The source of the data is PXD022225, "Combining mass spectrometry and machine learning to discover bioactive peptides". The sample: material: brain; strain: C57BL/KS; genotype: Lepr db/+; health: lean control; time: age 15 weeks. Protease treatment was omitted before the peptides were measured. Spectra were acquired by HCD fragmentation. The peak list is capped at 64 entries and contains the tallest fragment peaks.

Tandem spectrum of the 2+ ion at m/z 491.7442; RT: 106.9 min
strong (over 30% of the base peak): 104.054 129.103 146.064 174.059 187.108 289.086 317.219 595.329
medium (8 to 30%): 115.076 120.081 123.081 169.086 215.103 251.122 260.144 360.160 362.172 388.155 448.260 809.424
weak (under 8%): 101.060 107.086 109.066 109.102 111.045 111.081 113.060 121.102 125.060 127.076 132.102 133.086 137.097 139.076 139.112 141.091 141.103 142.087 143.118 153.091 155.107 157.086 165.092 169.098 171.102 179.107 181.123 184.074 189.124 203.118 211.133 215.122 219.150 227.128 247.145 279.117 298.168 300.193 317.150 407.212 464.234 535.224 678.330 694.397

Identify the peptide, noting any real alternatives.
1. (ac)-MDVFMKGL | high, 99%

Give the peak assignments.
174.059,b1
146.064,a1
187.108,int. DV-CO
317.219,y3
104.054,imm M
595.329,y5
289.086,b2
260.144,int. MK
362.172,int. DVF
448.260,y4
215.103,int. DV
120.081,imm F
388.155,b3
360.160,a3
809.424,y7
251.122,int. FM-CO
464.234,int. FMKG
407.212,int. FMK
694.397,y6
132.102,y1
189.124,y2
247.145,int. VF
279.117,int. FM
219.150,int. VF-CO
535.224,b4
298.168,y5^2+
300.193,y3-NH3

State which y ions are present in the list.
y1, y2, y3, y4, y5, y6 and y7.